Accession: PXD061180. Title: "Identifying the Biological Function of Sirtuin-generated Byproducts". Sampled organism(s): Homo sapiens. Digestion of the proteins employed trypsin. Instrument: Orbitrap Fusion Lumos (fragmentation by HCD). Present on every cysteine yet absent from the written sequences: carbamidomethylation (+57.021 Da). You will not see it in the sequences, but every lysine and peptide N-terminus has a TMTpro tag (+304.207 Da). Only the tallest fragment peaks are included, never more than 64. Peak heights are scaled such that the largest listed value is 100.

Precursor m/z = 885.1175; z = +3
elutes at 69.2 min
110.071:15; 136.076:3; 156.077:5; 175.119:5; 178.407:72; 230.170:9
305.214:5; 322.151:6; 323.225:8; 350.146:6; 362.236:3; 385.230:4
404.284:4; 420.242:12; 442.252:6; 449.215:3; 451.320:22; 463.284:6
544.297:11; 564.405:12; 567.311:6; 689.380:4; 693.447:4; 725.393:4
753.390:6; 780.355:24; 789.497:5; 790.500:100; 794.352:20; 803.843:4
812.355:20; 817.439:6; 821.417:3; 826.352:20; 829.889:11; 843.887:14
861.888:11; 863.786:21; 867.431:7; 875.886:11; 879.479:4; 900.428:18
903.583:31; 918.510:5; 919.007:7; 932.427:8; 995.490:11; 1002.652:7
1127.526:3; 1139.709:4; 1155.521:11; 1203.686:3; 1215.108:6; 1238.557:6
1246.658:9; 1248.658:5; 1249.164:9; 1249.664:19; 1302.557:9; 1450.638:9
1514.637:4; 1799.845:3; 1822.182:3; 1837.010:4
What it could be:
#1 DFWNQCM(+15.99)PDHVIPEIK, probability 99%
Mods: oxidation on M7
Theoretical neutral mass: 2652.3326 Da
Bonds covered: 14 of 15
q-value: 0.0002
Protein: Probable ATP-dependent RNA helicase DHX40 (DHX40, Q8IX18)
Species: Homo sapiens
Neutral mass: 2652.331 Da
Order not shown by the fragments: P8-D9
Marked peaks: H immonium at 110.071; cleaved tag at 305.214; internal PDH at 350.146; b1+ at 420.242; internal PDHV at 449.215; y1+ at 451.320; y2+ at 564.405; b2+ at 567.311; y3+ at 693.447; a3+ at 725.393; b3+ at 753.390; y4+ at 790.500; y11-NH3++ at 821.417; b10++ at 826.352; precursor-CH4SO+++ at 863.786; b4+ at 867.431; b11++ at 875.886; y5+ at 903.583; b12++ at 932.427; b5+ at 995.490; y6+ at 1002.652; a6+ at 1127.526; y7+ at 1139.709; b6+ at 1155.521; b7-CH4SO+ at 1238.557; b7+ at 1302.557; b9-CH4SO+ at 1450.638; b9+ at 1514.637; b12-CH4SO+ at 1799.845